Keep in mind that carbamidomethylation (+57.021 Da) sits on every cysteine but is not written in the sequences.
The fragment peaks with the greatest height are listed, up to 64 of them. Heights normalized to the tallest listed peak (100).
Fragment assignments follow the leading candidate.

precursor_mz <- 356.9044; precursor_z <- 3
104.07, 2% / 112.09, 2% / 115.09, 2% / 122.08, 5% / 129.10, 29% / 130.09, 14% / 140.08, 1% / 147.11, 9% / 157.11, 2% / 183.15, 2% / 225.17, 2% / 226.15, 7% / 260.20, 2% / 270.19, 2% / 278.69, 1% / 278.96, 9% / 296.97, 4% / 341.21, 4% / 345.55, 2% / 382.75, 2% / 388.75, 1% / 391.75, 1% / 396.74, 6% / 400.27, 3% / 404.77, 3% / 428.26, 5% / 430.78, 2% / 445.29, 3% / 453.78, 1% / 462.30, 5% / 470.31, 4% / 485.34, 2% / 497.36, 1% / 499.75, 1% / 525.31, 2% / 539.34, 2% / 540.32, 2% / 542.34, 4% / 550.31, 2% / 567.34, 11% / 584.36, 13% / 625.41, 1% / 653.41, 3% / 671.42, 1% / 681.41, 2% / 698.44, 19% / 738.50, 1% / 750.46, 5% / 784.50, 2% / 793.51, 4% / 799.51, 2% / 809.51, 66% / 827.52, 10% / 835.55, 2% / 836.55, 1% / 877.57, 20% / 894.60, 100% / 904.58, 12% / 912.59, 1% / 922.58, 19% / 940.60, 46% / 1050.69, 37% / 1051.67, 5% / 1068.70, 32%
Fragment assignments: y1 +K = 147.11 | y2 +L = 260.20 | y4 +PK = 485.34 | y7 +SAR = 799.51 | y8 +L = 912.59 | b2 +RL = 270.19 | b4 +SA = 428.26 | b5 +R = 584.36 | b6 +P = 681.41 | b6^2 = 341.21 | b7 +K = 809.51 | y1-18 = 129.10 | y1-17 = 130.09 | b5-17 = 567.34 | b7-17^2 = 396.74 | b8-18 = 904.58 | a4 = 400.27 | precursor = 1068.70 | PK internal = 226.15 | immonium R-17 = 112.09
Leading candidate: RLSARPKLK (99%)
PTMs: none
Calculated mass: 1067.6927 Da
Mass error: -1.3 ppm
Cleavages seen: 7 of 8
Neutral mass: 1067.691 Da
Residues whose order the peaks leave open: S3-A4

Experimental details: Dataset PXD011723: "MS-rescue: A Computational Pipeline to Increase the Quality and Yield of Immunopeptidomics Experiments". The sample under study is from Homo sapiens. The peptides were analyzed without enzymatic digestion. The mass spectrometer was Orbitrap Fusion Lumos.